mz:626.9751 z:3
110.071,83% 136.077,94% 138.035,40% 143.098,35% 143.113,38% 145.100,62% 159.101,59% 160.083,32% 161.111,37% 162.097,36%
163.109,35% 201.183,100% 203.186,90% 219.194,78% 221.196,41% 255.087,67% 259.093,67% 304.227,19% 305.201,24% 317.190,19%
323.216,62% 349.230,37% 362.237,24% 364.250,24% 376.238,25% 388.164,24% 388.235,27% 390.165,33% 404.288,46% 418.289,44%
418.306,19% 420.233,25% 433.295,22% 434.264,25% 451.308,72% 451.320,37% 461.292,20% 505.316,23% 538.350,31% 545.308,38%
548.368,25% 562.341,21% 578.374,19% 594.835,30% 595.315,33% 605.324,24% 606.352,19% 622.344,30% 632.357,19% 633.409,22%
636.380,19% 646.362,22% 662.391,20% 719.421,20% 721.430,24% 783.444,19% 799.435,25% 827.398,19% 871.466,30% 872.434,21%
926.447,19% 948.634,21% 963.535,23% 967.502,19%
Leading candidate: [iTRAQ8plex]-VMANADTPEDALTAR 0.60
Observed mass: 1877.903 Da
Assigned peaks:
ion	m/z
b1+	404.288
y6+	646.362
y8+	872.434
a3+	578.374
b3+	606.352

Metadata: The sample originates from Arachis hypogaea. Recorded for this sample: run type: fraction series; material: shell; extract: high-pH reversed-phase peptide fraction; itraq channels: mixed treatment conditions. Proteins were cut into peptides with trypsin. The mass spectrometer used for acquisition was TripleTOF 5600.